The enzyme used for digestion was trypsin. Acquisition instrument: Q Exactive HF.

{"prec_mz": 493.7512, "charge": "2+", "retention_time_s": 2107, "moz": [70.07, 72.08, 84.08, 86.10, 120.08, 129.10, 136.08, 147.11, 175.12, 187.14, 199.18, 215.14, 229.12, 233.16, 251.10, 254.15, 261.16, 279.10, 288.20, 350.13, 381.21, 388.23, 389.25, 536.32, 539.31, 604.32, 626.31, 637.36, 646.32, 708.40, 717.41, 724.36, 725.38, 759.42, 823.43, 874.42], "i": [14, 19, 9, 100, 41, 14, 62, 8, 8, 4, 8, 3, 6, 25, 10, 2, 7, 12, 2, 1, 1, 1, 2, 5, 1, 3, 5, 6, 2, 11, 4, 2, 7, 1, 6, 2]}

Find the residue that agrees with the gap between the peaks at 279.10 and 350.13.
gap=71.03; residue=alanine (A); residue mass=71.04

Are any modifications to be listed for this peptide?
The answer is no.

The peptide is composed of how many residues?
Length: 8 residues.

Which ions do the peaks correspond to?
175.12,y1 +R
288.20,y2 +L
389.25,y3 +T
536.32,y4 +F
637.36,y5 +T
708.40,y6 +A
823.43,y7 +D
279.10,b2 +YD
350.13,b3 +A
251.10,a2
187.14,int(TL-CO)
215.14,int(TL)
86.10,imm. L/I
120.08,imm. F
136.08,imm. Y

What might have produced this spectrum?
YDATFTLR (prob. 0.99)

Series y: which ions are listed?
y1, y2, y3, y4, y5, y6 and y7.

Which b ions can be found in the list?
b2 and b3.

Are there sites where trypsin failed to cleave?
There are none.